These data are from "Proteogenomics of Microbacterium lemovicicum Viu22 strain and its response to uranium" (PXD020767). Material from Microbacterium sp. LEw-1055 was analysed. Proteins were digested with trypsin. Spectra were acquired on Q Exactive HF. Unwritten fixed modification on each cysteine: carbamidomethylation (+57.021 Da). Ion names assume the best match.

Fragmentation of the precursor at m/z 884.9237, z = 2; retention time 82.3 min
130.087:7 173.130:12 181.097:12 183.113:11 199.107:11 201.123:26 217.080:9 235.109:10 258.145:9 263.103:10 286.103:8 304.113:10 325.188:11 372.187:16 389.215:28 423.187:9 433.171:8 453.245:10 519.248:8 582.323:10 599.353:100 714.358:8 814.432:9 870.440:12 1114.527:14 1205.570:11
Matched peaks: 389.215 (y3+ +NQK); 599.353 (y5+ +PL); 814.432 (y7+ +SQ); 1205.570 (y10+ +FDE); 201.123 (b2+ +LS); 130.087 (y1-NH3+); 258.145 (y2-NH3+); 372.187 (y3-NH3+); 582.323 (y5-NH3+); 183.113 (b2-H2O+); 173.130 (a2+); 217.080 (int. TD); 235.109 (int. DF-CO); 263.103 (int. DF); 286.103 (int. STD-H2O); 304.113 (int. STD); 325.188 (int. PLN); 453.245 (int. QPLN)
Possible peptides:
#1 LSTDFFDESQPLNQK (prob. 90%)
Monoisotopic mass: 1767.8315 Da
Mass error: +0.7 ppm
Share of listed intensity explained: 79%
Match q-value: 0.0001
Stretches of unproven order: L1-S2, T3-F5, F6-E8, S9-Q10, P11-L12, N13-K15